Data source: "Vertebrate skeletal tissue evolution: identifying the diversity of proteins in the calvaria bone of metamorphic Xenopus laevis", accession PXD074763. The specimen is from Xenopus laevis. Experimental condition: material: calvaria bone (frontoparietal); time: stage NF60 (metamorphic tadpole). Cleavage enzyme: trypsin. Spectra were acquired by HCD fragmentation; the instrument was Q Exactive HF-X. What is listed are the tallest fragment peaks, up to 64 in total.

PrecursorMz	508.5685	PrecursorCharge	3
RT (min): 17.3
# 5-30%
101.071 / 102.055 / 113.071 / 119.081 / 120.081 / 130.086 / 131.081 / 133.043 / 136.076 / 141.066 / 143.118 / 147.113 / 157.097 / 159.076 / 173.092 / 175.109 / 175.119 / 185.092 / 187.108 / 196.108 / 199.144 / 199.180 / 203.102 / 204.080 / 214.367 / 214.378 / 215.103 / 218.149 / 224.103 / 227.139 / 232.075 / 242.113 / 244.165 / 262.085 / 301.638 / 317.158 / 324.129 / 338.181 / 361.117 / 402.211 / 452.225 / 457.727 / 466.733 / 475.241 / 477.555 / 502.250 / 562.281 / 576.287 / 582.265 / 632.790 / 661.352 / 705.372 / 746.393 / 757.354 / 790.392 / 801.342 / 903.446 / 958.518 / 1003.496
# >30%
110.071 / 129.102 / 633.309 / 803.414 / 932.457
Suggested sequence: GTTTC(cam)AEGIGTHYR
Conf.: almost certain
Next best: none close
PTMs: carbamidomethylation on C5
Calculated monoisotopic mass: 1522.6834 Da
Precursor mass error: +0.2 ppm
Bonds covered: 12 of 13
Protein: Prothrombin (f2.S, Q6DFJ5)
Protein's organism: Xenopus laevis
Observed mass: 1522.684 Da
Order not shown by the fragments: G1-T2
Identified fragments: [(633.31, "y5"), (803.41, "y7"), (110.07, "imm. H"), (932.46, "y8"), (131.08, "a2"), (1003.50, "y9"), (204.08, "int C(cam)A-CO"), (242.11, "b3-H2O"), (475.24, "y3"), (175.12, "y1"), (133.04, "imm. C(cam)"), (159.08, "b2"), (185.09, "int TT-H2O"), (232.08, "int C(cam)A"), (175.11, "int TT-CO"), (136.08, "imm. Y"), (262.09, "int TC(cam)"), (582.27, "y10++"), (576.29, "y4"), (203.10, "int TT"), (502.25, "y9++"), (317.16, "y5++"), (457.73, "y8-H2O++"), (746.39, "y6"), (141.07, "b2-H2O"), (338.18, "y2"), (102.06, "imm. E"), (361.12, "int C(cam)AE"), (402.21, "y7++"), (632.79, "y11++"), (466.73, "y8++")]